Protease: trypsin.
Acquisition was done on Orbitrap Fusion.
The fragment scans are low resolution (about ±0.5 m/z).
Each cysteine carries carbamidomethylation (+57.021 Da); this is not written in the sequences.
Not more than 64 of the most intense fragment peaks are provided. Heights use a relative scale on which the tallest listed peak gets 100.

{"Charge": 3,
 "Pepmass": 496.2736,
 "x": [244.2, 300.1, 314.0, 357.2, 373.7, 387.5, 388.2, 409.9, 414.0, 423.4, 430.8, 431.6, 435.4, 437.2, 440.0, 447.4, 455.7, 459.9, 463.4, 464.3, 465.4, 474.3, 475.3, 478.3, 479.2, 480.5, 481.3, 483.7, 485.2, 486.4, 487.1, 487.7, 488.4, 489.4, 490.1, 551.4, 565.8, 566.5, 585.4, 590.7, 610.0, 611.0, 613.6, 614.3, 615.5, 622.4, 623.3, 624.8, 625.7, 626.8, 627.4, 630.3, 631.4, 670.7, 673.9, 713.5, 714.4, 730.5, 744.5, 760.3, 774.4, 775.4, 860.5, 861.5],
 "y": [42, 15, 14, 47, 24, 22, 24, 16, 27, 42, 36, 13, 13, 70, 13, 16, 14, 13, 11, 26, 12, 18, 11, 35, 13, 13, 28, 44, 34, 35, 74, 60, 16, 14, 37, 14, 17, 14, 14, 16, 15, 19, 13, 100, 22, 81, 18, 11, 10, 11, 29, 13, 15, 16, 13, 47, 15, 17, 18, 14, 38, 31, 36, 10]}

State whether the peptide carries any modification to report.
No.

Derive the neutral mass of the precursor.
A neutral mass of 1485.799 Da follows from (m/z − 1.00728) × 3.

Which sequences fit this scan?
IHNVYFVEQIPK [almost certain]

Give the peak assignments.
244.2 -> y2; 485.2 -> y4; 614.3 -> y5; 713.5 -> y6; 860.5 -> y7; 430.8 -> y7^2; 464.3 -> b4; 627.4 -> b5; 774.4 -> b6; 388.2 -> b6^2; 437.2 -> b7^2; 565.8 -> b9^2; 622.4 -> b10^2; 357.2 -> y3 or y6^2; 615.5 -> y5+i; 714.4 -> y6+i; 861.5 -> y7+i

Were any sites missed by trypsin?
Missed cleavages: none.

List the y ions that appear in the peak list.
y2, y4, y5, y6 and y7.